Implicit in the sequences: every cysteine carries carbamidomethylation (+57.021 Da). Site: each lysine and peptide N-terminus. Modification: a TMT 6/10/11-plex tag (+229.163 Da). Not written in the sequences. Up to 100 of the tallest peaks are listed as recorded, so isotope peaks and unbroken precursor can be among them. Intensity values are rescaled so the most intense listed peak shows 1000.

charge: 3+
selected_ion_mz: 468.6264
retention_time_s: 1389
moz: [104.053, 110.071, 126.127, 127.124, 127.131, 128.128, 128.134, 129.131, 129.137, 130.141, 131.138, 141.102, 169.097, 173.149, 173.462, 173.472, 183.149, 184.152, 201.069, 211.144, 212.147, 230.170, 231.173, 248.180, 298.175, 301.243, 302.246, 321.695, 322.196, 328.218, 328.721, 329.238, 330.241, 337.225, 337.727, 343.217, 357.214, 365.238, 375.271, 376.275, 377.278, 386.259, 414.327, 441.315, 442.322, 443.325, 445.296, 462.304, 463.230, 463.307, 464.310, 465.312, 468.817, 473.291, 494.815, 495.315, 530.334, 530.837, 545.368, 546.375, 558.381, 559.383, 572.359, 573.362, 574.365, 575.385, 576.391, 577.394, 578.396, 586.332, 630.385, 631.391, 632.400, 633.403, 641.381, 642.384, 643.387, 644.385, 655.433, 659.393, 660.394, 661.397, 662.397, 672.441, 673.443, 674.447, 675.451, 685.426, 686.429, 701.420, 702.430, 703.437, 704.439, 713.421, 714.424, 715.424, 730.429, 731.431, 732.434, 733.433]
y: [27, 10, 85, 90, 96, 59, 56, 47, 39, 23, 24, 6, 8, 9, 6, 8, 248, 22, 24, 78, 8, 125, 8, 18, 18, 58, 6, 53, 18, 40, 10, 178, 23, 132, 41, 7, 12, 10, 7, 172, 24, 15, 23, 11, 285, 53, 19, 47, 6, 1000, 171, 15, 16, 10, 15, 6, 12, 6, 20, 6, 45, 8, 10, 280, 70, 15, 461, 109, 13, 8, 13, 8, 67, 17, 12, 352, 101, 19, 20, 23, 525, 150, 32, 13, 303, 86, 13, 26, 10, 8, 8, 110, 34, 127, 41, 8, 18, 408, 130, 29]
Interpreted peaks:
y1 +K: 376.275
y2 +S: 463.307
y3 +L: 576.391
y4 +P: 673.443
y4^2: 337.225
b1 +V: 329.238
b2 +I: 442.322
b3 +M: 573.362
b4 +S: 660.394
b5 +A: 731.431
y2-H2O: 445.296
y3-H2O: 558.381
y4-H2O: 655.433
y4-H2O^2: 328.218
b4-H2O: 642.384
b5-H2O: 713.421
a1: 301.243
a2: 414.327
a3: 545.368
a4: 632.400
a5: 703.437
int AP-CO: 141.102
int AP: 169.097
int PL-CO: 183.149
int PL: 211.144
int PLS: 298.175
imm. M: 104.053
whole tag: 230.170
reporter: 126.127
reporter: 127.124
reporter: 127.131
reporter: 128.128
reporter: 128.134
reporter: 129.131
reporter: 129.137
reporter: 130.141
reporter: 131.138
int PL-CO 13C: 184.152
int PL 13C: 212.147
whole tag 13C: 231.173
a1 13C: 302.246
y4-H2O^2 13C: 328.721
b1 13C: 330.241
y4^2 13C: 337.727
y1 13C: 377.278
b2 13C: 443.325
y2 13C: 464.310
y2 13C2: 465.312
a3 13C: 546.375
y3-H2O 13C: 559.383
b3 13C: 574.365
y3 13C: 577.394
y3 13C2: 578.396
a4 13C: 633.403
b4-H2O 13C: 643.387
b4-H2O 13C2: 644.385
b4 13C: 661.397
b4 13C2: 662.397
y4 13C: 674.447
y4 13C2: 675.451
a5 13C: 704.439
b5-H2O 13C: 714.424
b5-H2O 13C2: 715.424
b5 13C: 732.434
b5 13C2: 733.433
Peptide call: VIMSAPLSK
Confidence: firm
Formula: C58[13C]8H116N12[15N]2O16S
Calculated monoisotopic mass: 1402.8624 Da
Share of listed intensity explained: 93%
Bonds covered: 8 of 8
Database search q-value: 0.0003
Species: Chaetomium thermophilum
Measured neutral mass: 1402.857 Da
Order taken from the database: none

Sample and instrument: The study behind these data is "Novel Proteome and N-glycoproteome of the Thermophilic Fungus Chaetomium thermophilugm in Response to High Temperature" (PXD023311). Species of origin: Thermochaetoides thermophila. Mycelium ground in liquid nitrogen, phenol extraction, trypsin digestion, TMT-10plex labelling, high-pH reversed-phase fractionation; HILIC glycopeptide enrichment with PNGase F deglycosylation; nanoLC-MS/MS data-dependent acquisition on Orbitrap. Conditions of this sample: strain: CGMCC 3.17990; material: mycelium; medium: CCM medium; time: 3 days growth; temperature: 30, 50 and 55 °C mixed in one TMT set; fraction: 11. The digesting enzyme was trypsin. Precursors were fragmented using HCD; instrument: Q Exactive Plus.